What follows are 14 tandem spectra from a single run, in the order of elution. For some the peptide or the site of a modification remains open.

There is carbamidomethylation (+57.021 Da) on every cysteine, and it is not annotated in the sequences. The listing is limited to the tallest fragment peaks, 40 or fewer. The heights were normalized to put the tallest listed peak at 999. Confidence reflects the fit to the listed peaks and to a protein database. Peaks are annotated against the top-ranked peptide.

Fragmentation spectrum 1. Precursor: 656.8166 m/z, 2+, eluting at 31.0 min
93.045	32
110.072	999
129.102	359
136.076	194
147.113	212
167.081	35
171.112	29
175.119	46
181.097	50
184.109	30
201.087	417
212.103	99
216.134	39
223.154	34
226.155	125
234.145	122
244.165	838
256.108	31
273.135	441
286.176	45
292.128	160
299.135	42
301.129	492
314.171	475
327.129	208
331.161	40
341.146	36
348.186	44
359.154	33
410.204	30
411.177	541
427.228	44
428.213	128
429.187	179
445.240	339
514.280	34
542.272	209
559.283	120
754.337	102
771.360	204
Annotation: {"immonium H": 110.072, "y1-18": 129.102, "immonium Y": 136.076, "y1": 147.113, "int NP-28": 184.109, "int NP": 212.103, "y2-18": 216.134, "y2": 234.145, "a2": 273.135, "int YQ": 292.128, "int PNS": 299.135, "b2": 301.129, "int PDN": 327.129, "y3-17": 331.161, "y3": 348.186, "b3-18": 411.177, "y4-18": 427.228, "y4-17": 428.213, "b3": 429.187, "y4": 445.240, "a4": 514.280, "b4": 542.272, "y5": 559.283, "y7": 771.360}
First choice: HYQIPDNPNSK
Estimated confidence: 99%
Also possible: nothing close
Molecular formula: C57H85N17O19 | Specificity: one end was not made by the enzyme | Order not shown by the fragments: H1-Y2, P5-D6

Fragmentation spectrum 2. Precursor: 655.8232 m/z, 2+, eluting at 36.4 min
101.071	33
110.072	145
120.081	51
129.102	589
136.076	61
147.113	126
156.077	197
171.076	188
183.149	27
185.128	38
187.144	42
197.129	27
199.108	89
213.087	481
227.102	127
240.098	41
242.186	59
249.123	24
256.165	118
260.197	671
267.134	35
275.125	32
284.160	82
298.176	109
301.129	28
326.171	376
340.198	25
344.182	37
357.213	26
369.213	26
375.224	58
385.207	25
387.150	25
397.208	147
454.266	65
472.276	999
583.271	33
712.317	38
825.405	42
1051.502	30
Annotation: {"immonium Q": 101.071, "immonium H": 110.072, "y1": 156.077, "y3": 340.198, "y7": 825.405, "y9": 1051.502}
First choice: MKPEVEQELAH
Estimated confidence: 45%
Also possible: nothing close

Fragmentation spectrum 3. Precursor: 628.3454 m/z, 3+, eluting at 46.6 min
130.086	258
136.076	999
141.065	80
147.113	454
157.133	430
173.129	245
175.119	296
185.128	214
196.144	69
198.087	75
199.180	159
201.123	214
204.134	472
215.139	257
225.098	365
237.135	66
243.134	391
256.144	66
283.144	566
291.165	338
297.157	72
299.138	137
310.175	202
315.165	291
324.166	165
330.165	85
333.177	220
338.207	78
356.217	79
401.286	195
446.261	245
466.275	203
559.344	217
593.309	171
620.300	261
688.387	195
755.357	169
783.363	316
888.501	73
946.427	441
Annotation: {"y1-17": 130.086, "y1": 147.113, "y2": 204.134, "y3-18": 315.165, "int SHV": 324.166, "int SLE": 330.165, "y3": 333.177, "int LEL-18": 338.207, "int LEL": 356.217, "y4": 446.261, "b4": 466.275, "y5": 559.344, "y6": 688.387, "y8": 888.501}
First choice: KISHVSTGGGASLELLEGK
Estimated confidence: 90%
Also possible: nothing close
Molecular formula: C81H139N23O28 | Specificity: one end was not made by the enzyme | Order not shown by the fragments: K1-H4, V5-A11, S12-L13

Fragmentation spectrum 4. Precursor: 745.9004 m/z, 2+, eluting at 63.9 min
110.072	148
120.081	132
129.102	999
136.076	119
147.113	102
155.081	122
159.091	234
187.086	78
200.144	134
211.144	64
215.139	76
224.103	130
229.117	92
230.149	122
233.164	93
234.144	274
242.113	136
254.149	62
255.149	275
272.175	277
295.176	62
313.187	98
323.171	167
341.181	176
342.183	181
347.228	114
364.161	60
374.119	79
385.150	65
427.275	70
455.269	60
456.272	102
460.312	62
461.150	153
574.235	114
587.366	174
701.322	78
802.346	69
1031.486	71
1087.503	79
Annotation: {"y1-18": 129.102, "y1": 147.113, "b2": 230.149, "y2": 234.144, "y3": 347.228, "y4": 460.312, "b9": 1031.486}
First choice: TKSDEEIIDIISK
Estimated confidence: 90%
Also possible: nothing close
Molecular formula: C64H111N15O25 | Specificity: one end was not made by the enzyme | Order not shown by the fragments: T1-K2, S3-D9

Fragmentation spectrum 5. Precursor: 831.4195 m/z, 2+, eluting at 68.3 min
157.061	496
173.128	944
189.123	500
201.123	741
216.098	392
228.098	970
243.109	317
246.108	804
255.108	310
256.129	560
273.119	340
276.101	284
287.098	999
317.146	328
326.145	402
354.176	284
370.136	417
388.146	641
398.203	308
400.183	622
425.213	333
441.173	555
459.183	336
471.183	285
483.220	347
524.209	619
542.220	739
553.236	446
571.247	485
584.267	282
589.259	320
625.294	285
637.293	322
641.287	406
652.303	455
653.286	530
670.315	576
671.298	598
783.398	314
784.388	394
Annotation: {"b2-18": 157.061, "y2": 189.123, "b3-18": 228.098, "int AGN": 243.109, "b3": 246.108, "int GNT-18": 255.108, "int GNT": 273.119, "int GGGD": 287.098, "b4": 317.146, "b6-17": 471.183, "b7-18": 571.247, "b7": 589.259, "b8-18": 670.315, "b8-17": 671.298, "b9-18": 783.398, "b9-17": 784.388}
First choice: SSAAGNTVIIGGGDTATVA
Estimated confidence: 60%
Also possible: nothing close

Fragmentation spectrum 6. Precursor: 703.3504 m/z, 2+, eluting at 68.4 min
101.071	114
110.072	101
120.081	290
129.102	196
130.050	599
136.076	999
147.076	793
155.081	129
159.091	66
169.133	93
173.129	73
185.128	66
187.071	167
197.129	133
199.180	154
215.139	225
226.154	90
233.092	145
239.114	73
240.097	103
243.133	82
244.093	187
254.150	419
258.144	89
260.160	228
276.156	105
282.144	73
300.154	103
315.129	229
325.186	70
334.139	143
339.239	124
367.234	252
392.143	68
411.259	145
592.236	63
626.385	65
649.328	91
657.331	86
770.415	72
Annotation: {"y1-18": 129.102, "immonium W": 159.091, "b2": 187.071, "b3-18": 282.144, "b3": 300.154, "y6": 649.328}
First choice: EGLDAATVAGWSTK
Estimated confidence: 55%
Also possible: nothing close

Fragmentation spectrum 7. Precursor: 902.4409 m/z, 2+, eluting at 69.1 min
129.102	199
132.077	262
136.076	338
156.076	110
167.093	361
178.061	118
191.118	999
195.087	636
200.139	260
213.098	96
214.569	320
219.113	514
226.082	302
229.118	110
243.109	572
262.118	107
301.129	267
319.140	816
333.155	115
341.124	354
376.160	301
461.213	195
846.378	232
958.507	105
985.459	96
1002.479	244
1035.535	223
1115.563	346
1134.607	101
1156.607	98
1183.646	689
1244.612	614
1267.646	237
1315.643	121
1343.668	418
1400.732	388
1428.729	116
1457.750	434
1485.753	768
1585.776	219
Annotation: {"immonium Y": 136.076, "int GH-28": 167.093, "a2": 191.118, "int GH": 195.087, "b2": 219.113, "int VE": 229.118, "int NQ": 243.109, "int FN": 262.118, "y2-18": 301.129, "y2": 319.140, "b3": 333.155, "y3": 376.160, "b4": 461.213, "y7": 846.378, "b8": 958.507, "y8-17": 985.459, "y8": 1002.479, "y9": 1115.563, "y10": 1244.612, "b11": 1315.643, "y11": 1343.668, "a12": 1400.732, "b12": 1428.729, "a13": 1457.750, "b13": 1485.753, "y13": 1585.776}
First choice: AFNQVEIRPEMLGHY
Estimated confidence: 99%
Also possible: nothing close
Molecular formula: C81H122N22O23S | Specificity: one end was not made by the enzyme | Order not shown by the fragments: A1-F2, P9-M11, H14-Y15

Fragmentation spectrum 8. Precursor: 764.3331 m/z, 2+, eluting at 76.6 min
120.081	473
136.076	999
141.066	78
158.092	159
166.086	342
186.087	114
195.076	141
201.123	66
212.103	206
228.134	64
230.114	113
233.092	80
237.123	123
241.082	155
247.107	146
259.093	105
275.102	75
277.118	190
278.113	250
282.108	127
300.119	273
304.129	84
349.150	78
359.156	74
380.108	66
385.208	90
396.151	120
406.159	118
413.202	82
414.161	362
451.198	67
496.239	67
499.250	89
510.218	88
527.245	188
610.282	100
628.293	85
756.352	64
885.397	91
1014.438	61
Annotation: {"immonium F": 120.081, "immonium Y": 136.076, "int NA-28": 158.092, "y1": 166.086, "int NA": 186.087, "b2-17": 195.076, "b2": 212.103, "int TQ": 230.114, "y2": 237.123, "int EE-18": 241.082, "int EE": 259.093, "int YN": 278.113, "b3-17": 282.108, "int PSD": 300.119, "int YNA": 349.150, "int TQE": 359.156, "b4-18": 396.151, "int PSDI": 413.202, "b4": 414.161, "a5": 499.250, "b5-17": 510.218, "b5": 527.245, "b6-18": 610.282, "b6": 628.293, "b7": 756.352, "b8": 885.397, "b9": 1014.438}
First choice: NPSDITQEEYNAF
Estimated confidence: 99%
Also possible: nothing close
Molecular formula: C66H94N16O26 | Specificity: one end was not made by the enzyme | Order not shown by the fragments: N1-P2, S3-D4, Y10-N11

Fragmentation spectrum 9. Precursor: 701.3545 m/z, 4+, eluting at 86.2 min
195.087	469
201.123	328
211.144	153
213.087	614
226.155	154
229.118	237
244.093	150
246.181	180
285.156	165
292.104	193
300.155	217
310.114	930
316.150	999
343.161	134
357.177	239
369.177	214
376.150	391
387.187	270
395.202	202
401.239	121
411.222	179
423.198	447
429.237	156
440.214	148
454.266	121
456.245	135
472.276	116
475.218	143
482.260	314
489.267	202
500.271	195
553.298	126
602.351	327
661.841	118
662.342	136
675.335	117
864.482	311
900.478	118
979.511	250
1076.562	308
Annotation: {"b2": 195.087, "y2": 246.181, "b3-18": 292.104, "b3": 310.114, "int NEV": 343.161, "int LNE": 357.177, "int PDY": 376.150, "a4": 395.202, "b4": 423.198, "int DIPK": 454.266, "int VLNE": 456.245, "int PDYV": 475.218, "y4": 489.267, "y5": 602.351, "b12^2+": 661.841, "b12^2+ isotope": 662.342, "int PITTFD": 675.335, "y7": 864.482, "y8": 979.511, "y9": 1076.562}
First choice: GHDIPKPITTFDEAGFPDYVLNEVK
Estimated confidence: 90%
Also possible: nothing close
Molecular formula: C129H192N30O40 | Specificity: one end was not made by the enzyme | Order not shown by the fragments: G1-H2, P5-D12, E13-F16, Y19-V20, N22-E23, V24-K25

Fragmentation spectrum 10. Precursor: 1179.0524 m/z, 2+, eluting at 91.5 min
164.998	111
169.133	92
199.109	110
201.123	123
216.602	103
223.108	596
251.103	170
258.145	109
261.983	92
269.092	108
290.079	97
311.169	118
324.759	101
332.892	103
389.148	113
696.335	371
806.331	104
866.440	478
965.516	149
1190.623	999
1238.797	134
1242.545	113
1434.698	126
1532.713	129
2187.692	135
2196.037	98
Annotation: {"a2": 223.108, "b2": 251.103, "int CE": 290.079, "y5": 696.335, "b8-18": 806.331, "y7": 866.440, "y8": 965.516, "y11": 1190.623, "y13": 1434.698}
First choice: SYVGDSSQVEDPGAVGLCEFLK
Estimated confidence: 90%
Also possible: nothing close
Molecular formula: C102H157N25O37S | Specificity: one end was not made by the enzyme | Order not shown by the fragments: S1-Y2, V3-V9, E10-D11, P12-A14, G16-L17, C18-K22

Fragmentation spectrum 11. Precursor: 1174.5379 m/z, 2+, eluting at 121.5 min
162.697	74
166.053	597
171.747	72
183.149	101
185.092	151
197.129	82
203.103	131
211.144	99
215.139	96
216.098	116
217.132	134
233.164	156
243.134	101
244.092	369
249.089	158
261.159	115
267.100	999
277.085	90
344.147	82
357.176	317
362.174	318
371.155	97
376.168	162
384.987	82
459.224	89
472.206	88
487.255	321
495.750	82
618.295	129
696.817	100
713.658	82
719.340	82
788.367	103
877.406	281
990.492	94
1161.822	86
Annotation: {"y1": 166.053, "int LT-18": 197.129, "y2-64": 203.103, "int LT": 215.139, "int TN": 216.098, "int FL-28": 233.164, "int LE": 243.134, "y2-18": 249.089, "int FL": 261.159, "y2": 267.100, "int VED": 344.147, "y3-18": 362.174, "b3": 376.168, "int PFLE": 487.255, "b5": 618.295, "b6": 719.340, "b7-18": 788.367, "b8": 877.406, "b9": 990.492}
First choice: MPFLETSALDSTNVEDAFLTM[+15.9949]
Estimated confidence: 90%
Also possible: nothing close
Molecular formula: C102H158N22O37S2 | Specificity: one end was not made by the enzyme | Order not shown by the fragments: M1-F3, L4-E5, S7-A8, D10-L19

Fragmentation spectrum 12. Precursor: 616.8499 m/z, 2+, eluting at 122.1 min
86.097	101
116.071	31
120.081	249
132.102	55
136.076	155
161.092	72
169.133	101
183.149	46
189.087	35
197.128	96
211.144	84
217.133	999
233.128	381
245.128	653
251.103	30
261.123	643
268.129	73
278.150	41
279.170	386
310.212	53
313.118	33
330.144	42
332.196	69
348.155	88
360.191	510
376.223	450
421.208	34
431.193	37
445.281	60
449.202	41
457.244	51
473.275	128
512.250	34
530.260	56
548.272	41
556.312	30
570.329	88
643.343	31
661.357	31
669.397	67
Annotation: {"immonium L/I": 86.097, "immonium F": 120.081, "y1": 132.102, "immonium Y": 136.076, "a2": 161.092, "b2": 189.087, "b3-18": 268.129, "y2": 279.170, "int VLP": 310.212, "int SPY-18": 330.144, "int SPY": 348.155, "int PYV": 360.191, "y3": 376.223, "a4": 421.208, "b4-18": 431.193, "b4": 449.202, "int PYVL": 473.275, "b5-18": 530.260, "b5": 548.272, "int PYVLP": 570.329, "b6-18": 643.343, "b6": 661.357, "int PYVLPV": 669.397}
First choice: TSPYVLPVPFL
Estimated confidence: 99%
Also possible: nothing close
Molecular formula: C62H93N11O15 | Specificity: one end was not made by the enzyme | Order not shown by the fragments: T1-S2, P3-Y4, P7-V8

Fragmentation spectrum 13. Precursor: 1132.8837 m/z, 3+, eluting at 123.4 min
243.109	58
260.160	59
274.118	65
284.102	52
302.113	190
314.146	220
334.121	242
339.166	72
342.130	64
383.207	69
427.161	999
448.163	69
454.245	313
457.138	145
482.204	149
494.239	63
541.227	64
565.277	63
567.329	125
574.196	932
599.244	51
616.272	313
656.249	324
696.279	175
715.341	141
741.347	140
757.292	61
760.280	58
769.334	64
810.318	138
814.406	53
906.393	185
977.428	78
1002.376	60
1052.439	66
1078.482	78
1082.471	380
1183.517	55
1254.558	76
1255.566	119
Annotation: {"a2": 274.118, "b2-18": 284.102, "b2": 302.113, "y3": 314.146, "int PED": 342.130, "int PVW": 383.207, "int PVWA": 454.245, "int PEDAQ": 541.227, "int PVWAI": 567.329, "b5-17": 599.244, "b5": 616.272, "int PEDAQD": 656.249, "b6": 715.341, "y7": 741.347, "b7": 814.406, "y10": 1082.471, "y11": 1183.517, "y12": 1254.558}
First choice: DWTNVVVAYEPVWAIGTGLAATPEDAQDIHAS
Estimated confidence: 90%
Also possible: nothing close
Molecular formula: C153H226N38O50 | Specificity: one end was not made by the enzyme | Order not shown by the fragments: D1-W2, T3-V5, A8-A20, P23-D25, A26-I29, H30-S32

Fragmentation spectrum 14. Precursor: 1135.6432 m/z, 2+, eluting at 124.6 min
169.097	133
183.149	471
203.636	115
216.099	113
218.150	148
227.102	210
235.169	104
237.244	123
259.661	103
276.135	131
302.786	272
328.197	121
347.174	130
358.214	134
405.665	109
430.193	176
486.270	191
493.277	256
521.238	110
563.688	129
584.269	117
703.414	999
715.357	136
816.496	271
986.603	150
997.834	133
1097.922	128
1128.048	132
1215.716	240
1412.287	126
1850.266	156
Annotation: {"int TN": 216.099, "y2": 218.150, "int FQ": 276.135, "y3-18": 328.197, "int FQA": 347.174, "int PIF": 358.214, "b4": 430.193, "int PIFQ": 486.270, "y4": 493.277, "b6-18": 584.269, "y6": 703.414, "b7": 715.357, "y7": 816.496, "y9": 986.603, "y11": 1215.716}
First choice: DTNVTALINITQAVLPIFQAK
Estimated confidence: 90%
Also possible: nothing close
Molecular formula: C103H172N26O31 | Specificity: one end was not made by the enzyme | Order not shown by the fragments: D1-V4, T5-L7, I8-I10, T11-Q12, A13-V14, P16-I17, F18-Q19, A20-K21

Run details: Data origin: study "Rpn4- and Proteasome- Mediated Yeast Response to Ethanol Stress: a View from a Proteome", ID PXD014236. The sample was sourced from Saccharomyces cerevisiae. Experimental condition: medium: YPD. Proteolysis: trypsin. The mass spectrometer was Q Exactive HF.